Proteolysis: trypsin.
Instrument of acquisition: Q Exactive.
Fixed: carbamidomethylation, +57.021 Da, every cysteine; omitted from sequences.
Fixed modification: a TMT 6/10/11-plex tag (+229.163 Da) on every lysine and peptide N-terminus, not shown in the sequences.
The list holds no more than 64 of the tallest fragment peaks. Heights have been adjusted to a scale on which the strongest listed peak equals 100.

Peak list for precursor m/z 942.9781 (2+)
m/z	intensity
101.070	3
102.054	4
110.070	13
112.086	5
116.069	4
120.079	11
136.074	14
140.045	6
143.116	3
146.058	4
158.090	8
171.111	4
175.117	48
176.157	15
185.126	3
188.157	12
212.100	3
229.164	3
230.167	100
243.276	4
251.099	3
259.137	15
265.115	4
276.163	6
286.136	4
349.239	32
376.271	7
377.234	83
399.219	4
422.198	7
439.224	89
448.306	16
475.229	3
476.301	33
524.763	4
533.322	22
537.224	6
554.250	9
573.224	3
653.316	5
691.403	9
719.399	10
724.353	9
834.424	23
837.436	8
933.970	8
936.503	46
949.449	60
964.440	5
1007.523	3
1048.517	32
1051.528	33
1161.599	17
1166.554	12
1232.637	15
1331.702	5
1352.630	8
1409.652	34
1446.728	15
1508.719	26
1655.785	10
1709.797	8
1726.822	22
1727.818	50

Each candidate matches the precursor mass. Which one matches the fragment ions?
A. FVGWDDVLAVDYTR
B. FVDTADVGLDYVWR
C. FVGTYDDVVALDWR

FVGWDDVLAVDYTR, listed as A. b and y ions matched to peaks: 24 for A, 6 for B and 7 for C.

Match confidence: fairly confident
Assigned peaks:
175.117,y1
276.163,y2
439.224,y3
554.250,y4
653.316,y5
724.353,y6
837.436,y7
936.503,y8
1051.528,y9
1166.554,y10
1352.630,y11
1409.652,y12
1508.719,y13
377.234,b1
476.301,b2
533.322,b3
719.399,b4
834.424,b5
949.449,b6
1048.517,b7
1161.599,b8
1232.637,b9
1331.702,b10
1446.728,b11
158.090,y1-NH3
259.137,y2-NH3
422.198,y3-NH3
537.224,y4-NH3
349.239,a1
448.306,a2
691.403,a4
933.970,p-H2O^2
143.116,internal AV-CO
171.111,internal AV
185.126,internal LA
265.115,internal YT
286.136,internal AVD
399.219,internal DVLA
112.086,imm R-NH3
120.079,imm F
136.074,imm Y
230.167,whole tag